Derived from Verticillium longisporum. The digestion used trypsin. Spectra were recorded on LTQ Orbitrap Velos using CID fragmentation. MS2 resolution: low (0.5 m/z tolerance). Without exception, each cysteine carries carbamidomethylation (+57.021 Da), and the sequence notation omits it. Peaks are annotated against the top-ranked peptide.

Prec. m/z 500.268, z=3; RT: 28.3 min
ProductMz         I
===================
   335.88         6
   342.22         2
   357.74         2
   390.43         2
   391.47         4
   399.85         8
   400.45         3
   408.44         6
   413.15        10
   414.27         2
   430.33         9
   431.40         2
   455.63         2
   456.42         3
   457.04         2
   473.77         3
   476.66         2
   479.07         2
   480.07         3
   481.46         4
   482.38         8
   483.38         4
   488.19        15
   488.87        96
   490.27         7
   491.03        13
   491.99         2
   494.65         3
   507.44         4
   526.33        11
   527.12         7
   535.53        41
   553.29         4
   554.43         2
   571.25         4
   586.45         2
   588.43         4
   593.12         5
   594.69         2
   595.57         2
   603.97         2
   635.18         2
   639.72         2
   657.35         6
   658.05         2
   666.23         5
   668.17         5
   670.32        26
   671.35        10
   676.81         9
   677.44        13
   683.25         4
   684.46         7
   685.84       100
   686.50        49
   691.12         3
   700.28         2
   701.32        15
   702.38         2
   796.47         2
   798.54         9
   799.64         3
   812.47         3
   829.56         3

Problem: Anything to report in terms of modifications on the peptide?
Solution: No modification to report.

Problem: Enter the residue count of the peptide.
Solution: 13 residues long.

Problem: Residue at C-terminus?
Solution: Residue: lysine (K).

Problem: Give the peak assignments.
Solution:
399.85 → y6 2+
408.44 → y3
413.15 → b4-NH3
414.27 → b4-NH3 M+1
430.33 → b4
431.40 → b4 M+1
507.44 → y4
526.33 → y9-H2O 2+
535.53 → y9 2+
588.43 → b6
670.32 → y5
671.35 → y5 M+1
676.81 → b12 2+ or y12-H2O 2+
685.84 → y12 2+
701.32 → b7
702.38 → b7 M+1
798.54 → y6
799.64 → y6 M+1
829.56 → b8

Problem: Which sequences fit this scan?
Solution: KGEDGTIKYVNFK [very high, 99%]

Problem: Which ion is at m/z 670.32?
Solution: That's y5 at m/z 670.32, in other words the last 5 residues (YVNFK), charge 1+.

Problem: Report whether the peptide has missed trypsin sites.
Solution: Missed cleavage count: 2; located after K1 and K8.